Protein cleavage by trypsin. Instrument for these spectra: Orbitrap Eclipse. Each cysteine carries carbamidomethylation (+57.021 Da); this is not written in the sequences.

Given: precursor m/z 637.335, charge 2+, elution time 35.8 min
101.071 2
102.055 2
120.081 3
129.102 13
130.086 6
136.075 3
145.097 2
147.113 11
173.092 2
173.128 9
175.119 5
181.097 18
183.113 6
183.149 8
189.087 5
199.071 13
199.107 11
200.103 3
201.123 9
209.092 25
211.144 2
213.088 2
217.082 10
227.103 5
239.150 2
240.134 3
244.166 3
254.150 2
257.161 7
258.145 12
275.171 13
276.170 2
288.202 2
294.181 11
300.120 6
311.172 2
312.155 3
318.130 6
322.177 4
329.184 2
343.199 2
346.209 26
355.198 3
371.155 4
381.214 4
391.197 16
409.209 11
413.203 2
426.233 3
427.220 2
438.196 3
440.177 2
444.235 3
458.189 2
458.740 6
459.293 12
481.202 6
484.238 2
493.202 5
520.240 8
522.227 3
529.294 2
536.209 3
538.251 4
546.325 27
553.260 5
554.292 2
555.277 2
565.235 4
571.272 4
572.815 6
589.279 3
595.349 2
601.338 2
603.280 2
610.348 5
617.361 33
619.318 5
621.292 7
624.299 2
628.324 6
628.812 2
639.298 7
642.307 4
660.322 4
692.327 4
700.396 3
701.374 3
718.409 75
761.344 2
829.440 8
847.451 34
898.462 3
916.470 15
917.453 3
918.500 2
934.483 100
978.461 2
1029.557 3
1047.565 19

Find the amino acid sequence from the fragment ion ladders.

The precursor ion at m/z 637.335 carries charge 2+, so its neutral mass is 1272.655 Da.

The y-ion series, read from the C-terminus, with a start of 19.018 (water plus a proton):
y1 147.113: +128.095 = K
y2 275.171: +128.058 = Q
y3 346.209: +71.038 = A
y4 459.293: +113.084 = L/I
y5 546.325: +87.032 = S
y6 617.361: +71.036 = A
y7 718.409: +101.048 = T
y8 847.451: +129.042 = E
y9 934.483: +87.032 = S
y10 1047.565: +113.082 = L/I
From the final y ion to the full peptide (MH+): 226.10 = a gap consistent with E + P

b ions read from the N-terminal end; the starting point is a proton (1.007):
b2 227.103: +226.096 = a gap consistent with E + P
b4 427.220: +200.117 = a gap consistent with L/I + S, or T + V

Combined: <gap 226.096>LSETASLAQK. These steps give only the mass of each gap. Leu and Ile weigh the same, so both are written L.

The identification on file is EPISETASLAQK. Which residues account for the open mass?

- EP: calculated 226.095, observed 226.096
Its calculated mass is 1272.656 Da, and the precursor gives 1272.655.

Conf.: 99%
Assigned peaks: 147.113 [y1], 275.171 [y2], 346.209 [y3], 459.293 [y4], 546.325 [y5], 617.361 [y6], 718.409 [y7], 847.451 [y8], 934.483 [y9], 1047.565 [y10], 572.815 [y11^2], 227.103 [b2], 427.220 [b4], 129.102 [y1-H2O], 130.086 [y1-NH3], 257.161 [y2-H2O], 258.145 [y2-NH3], 329.184 [y3-NH3], 529.294 [y5-NH3], 700.396 [y7-H2O], 829.440 [y8-H2O], 916.470 [y9-H2O], 917.453 [y9-NH3], 458.740 [y9-H2O^2], 1029.557 [y10-H2O], 209.092 [b2-H2O], 322.177 [b3-H2O], 409.209 [b4-H2O], 538.251 [b5-H2O], 639.298 [b6-H2O], 102.055 [a1], 199.107 [a2], 628.324 [parent-H2O^2], 145.097 [TA-CO internal], 173.092 [TA internal], 173.128 [IS-CO internal], 183.113 [IS-H2O internal], 183.149 [PI-CO internal], 189.087 [SE-CO internal], 199.071 [SE-H2O internal], 200.103 [AQ internal], 201.123 [IS internal], 211.144 [PI internal], 217.082 [SE internal], 300.120 [SET-H2O internal], 318.130 [SET internal], 343.199 [ASLA internal], 101.071 [imm Q]